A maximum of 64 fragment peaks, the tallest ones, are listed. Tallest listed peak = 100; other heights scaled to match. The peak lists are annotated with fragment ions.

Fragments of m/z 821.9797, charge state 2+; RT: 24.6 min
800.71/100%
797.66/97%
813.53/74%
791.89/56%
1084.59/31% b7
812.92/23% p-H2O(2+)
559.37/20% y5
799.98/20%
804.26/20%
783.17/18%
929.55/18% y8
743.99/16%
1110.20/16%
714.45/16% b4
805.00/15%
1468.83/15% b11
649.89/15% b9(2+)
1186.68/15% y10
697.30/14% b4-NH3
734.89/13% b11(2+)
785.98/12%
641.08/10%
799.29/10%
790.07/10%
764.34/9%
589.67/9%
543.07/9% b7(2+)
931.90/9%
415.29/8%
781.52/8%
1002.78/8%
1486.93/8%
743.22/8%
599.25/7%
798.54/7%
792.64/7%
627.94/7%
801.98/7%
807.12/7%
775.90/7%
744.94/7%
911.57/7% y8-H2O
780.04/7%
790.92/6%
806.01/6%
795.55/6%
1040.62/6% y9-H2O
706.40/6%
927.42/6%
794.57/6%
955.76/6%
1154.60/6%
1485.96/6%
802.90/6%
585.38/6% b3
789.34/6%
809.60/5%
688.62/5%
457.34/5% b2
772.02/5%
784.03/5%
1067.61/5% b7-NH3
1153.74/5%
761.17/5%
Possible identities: {"[TMT6plex]-ARQEQLELTLGR": "99%"}
Mods: a TMT 6/10/11-plex tag on the N-terminus
Formula: C67[13C]4H124N21[15N]O22
Precursor mass error: +5.1 ppm
Cleavages seen: 6 of 11
Source protein: Microtubule-actin cross-linking factor 1, isoforms 1/2/3/4/5 (MACF1, Q9UPN3)
Location: 5223-5234
Taxon: Homo sapiens
Neutral mass: 1641.945 Da
Stretches of unproven order: A1-R2, Q5-E7, L8-T9, L10-G11

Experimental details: Source species: Homo sapiens. Enzyme: trypsin. Instrument: Orbitrap Fusion Lumos (fragmentation by CID). Fragment m/z values are accurate only to about 0.5.